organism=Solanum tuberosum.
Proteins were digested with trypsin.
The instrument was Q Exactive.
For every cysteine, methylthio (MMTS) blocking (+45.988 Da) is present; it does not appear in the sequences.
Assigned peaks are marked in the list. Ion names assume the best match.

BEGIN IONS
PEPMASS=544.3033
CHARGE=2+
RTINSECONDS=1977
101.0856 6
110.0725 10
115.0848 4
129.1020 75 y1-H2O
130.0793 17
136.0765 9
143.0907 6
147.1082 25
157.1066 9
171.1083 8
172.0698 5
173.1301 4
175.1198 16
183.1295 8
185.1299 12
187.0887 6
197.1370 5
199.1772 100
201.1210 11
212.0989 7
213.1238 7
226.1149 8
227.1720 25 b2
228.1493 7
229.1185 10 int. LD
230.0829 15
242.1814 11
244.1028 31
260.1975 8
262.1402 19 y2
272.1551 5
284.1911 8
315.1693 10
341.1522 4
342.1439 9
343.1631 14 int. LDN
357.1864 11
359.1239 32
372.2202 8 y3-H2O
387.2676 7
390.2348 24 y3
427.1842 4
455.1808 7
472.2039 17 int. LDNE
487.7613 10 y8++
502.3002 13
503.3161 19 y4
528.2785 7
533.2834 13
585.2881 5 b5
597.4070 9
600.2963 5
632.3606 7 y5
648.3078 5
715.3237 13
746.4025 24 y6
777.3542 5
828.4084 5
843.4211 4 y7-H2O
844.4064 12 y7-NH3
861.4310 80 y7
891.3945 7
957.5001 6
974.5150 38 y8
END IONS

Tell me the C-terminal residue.
K, lysine.

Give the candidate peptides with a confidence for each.
* ILDNELKDK - 99%

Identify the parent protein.
glutathione transferase (KY290_035676, A0ABQ7TR81), residues 239 to 247; it is shared, with other genes numbering 15.

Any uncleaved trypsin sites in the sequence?
Missed sites: 1, after K7.

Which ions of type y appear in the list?
y2, y3, y4, y5, y6, y7 and y8.